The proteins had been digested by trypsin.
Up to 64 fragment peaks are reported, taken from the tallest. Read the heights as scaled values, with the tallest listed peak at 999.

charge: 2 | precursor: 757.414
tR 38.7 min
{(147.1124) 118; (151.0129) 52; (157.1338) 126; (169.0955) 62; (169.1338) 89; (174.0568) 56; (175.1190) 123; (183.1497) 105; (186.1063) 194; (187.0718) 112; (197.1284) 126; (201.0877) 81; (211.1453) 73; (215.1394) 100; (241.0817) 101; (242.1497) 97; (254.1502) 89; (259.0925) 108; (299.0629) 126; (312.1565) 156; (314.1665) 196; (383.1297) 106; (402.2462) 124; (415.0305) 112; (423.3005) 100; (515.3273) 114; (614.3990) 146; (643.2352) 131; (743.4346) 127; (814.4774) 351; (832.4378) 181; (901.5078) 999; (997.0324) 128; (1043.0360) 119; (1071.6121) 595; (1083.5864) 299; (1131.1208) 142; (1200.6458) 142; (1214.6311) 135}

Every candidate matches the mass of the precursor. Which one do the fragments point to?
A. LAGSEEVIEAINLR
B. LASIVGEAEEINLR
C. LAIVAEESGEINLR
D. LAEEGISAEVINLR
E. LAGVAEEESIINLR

It is D, LAEEGISAEVINLR. Match counts for b and y ions: 4 for A, 3 for B, 3 for C, 10 for D and 4 for E.

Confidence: very high, 99%
Marked peaks: 157.1338 a2 | 175.1190 y1 | 187.0718 internal EG | 201.0877 internal AE | 241.0817 internal EE-H2O | 259.0925 internal EE | 314.1665 b3 | 402.2462 y3 | 515.3273 y4 | 614.3990 y5 | 743.4346 y6 | 814.4774 y7 | 901.5078 y8 | 1071.6121 y10 | 1200.6458 y11